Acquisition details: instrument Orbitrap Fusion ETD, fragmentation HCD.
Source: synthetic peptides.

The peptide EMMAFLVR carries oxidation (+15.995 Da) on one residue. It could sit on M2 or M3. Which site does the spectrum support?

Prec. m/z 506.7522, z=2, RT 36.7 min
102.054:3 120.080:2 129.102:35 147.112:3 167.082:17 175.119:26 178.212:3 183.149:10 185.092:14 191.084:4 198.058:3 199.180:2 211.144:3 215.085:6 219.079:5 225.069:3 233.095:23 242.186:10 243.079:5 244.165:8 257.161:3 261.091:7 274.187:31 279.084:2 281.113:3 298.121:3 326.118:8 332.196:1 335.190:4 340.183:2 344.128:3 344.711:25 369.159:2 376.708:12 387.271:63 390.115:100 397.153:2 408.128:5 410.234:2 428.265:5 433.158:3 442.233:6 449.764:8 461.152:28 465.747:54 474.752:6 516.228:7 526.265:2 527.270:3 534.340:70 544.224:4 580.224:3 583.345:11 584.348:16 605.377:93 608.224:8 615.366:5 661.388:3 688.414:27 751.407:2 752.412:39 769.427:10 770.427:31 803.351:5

The residue carrying it is M3: EMM(+15.99)AFLVR. Fits M3, not M2: b_2 at 261.091, y_6++ at 376.708 and y_6 at 752.412.

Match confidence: confident
Annotated peaks:
* 102.054 = a_1
* 120.080 = immonium F
* 175.119 = y_1
* 191.084 = internal M(+15.99)A-CO
* 219.079 = internal M(+15.99)A
* 233.095 = a_2
* 243.079 = b_2-H2O
* 257.161 = y_2-NH3
* 261.091 = b_2
* 274.187 = y_2
* 279.084 = internal MM(+15.99)
* 332.196 = internal AFL
* 344.128 = b_3-CH4SO
* 344.711 = y_6-CH4SO++
* 376.708 = y_6++
* 387.271 = y_3
* 390.115 = b_3-H2O
* 408.128 = b_3
* 410.234 = y_7-CH4SO++
* 442.233 = y_7++
* 461.152 = b_4-H2O
* 474.752 = parent-CH4SO++
* 534.340 = y_4
* 605.377 = y_5
* 608.224 = b_5-H2O
* 688.414 = y_6-CH4SO
* 752.412 = y_6